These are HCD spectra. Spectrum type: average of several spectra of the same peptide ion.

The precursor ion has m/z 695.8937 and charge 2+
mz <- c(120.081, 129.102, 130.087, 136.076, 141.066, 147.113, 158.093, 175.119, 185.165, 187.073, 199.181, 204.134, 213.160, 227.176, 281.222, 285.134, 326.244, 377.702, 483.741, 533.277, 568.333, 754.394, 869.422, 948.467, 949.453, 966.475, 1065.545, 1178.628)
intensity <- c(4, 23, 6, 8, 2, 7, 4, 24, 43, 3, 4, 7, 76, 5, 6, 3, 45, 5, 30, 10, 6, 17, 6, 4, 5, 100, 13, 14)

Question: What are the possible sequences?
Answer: VIIVPDGEHAGKR
Confidence: 0.99
Next best: none close

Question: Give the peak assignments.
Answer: {"158.093": "y_1-NH3", "175.119": "y_1", "185.165": "a_2", "187.073": "internal GE", "199.181": "internal II-CO", "213.160": "b_2", "227.176": "internal II", "326.244": "b_3", "377.702": "y_7²⁺", "483.741": "y_9²⁺", "533.277": "y_10²⁺", "568.333": "y_5", "754.394": "y_7", "869.422": "y_8", "948.467": "y_9-H2O", "949.453": "y_9-NH3", "966.475": "y_9", "1065.545": "y_10", "1178.628": "y_11"}

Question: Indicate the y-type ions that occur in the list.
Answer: y1, y5, y7, y8, y9, y10 and y11.

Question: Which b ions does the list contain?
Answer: b2 and b3.

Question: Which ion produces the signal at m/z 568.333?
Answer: The peak at m/z 568.333 is the ion y_5, which here means the last 5 residues (HAGKR), charge 1+.